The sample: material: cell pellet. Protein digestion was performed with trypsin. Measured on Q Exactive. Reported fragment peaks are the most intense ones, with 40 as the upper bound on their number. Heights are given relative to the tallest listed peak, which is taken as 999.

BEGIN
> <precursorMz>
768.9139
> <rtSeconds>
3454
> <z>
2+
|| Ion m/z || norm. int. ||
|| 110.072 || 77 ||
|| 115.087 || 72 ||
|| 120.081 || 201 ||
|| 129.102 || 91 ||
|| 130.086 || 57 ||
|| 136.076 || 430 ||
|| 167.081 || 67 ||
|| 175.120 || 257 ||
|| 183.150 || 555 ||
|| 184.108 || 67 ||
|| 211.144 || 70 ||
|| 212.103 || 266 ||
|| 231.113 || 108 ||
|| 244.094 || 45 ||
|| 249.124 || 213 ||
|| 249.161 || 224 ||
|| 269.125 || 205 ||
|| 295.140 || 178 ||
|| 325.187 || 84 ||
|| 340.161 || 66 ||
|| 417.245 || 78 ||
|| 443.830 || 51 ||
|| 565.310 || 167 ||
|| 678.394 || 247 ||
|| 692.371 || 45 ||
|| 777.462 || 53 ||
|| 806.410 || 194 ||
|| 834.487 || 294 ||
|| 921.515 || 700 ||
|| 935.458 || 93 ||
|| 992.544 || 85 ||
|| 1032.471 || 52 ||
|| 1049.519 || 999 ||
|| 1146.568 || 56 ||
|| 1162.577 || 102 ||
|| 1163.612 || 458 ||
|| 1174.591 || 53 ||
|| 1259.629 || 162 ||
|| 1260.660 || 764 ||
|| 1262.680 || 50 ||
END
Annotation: 175.12 y_1 +R, 565.31 y_5, 678.39 y_6 +I, 777.46 y_7 +V, 834.49 y_8 +G, 921.52 y_9 +S, 992.54 y_10 +A, 1163.61 y_12 +NG, 1260.66 y_13 +P, 1146.57 y_12-NH3, 249.16 a_2, 183.15 internal-LP-CO, 184.11 internal-PN-CO, 211.14 internal-LP, 212.10 internal-PN, 269.13 internal-PNG, 325.19 internal-LPN, 340.16 internal-PNGA, 120.08 F immonium, 136.08 Y immonium
Peptide call: YLPNGASGVISFGVR
Est. probability: 99%
Lower-ranked matches: nothing close
Modified residues: none; Formula: C70H109N19O20; Error: +2.4 ppm; Explained intensity: 65%; Cleavages seen: 9 of 14; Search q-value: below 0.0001; Precursor neutral mass: 1535.813 Da; Order not shown by the fragments: Y1-L2, N4-G5, S11-V14
Likely interfering peptide: EFPINENFQIER [z=2] - 417.25 y_3, 692.37 y_5, 806.41 y_6, 935.46 y_7, 1162.58 y_9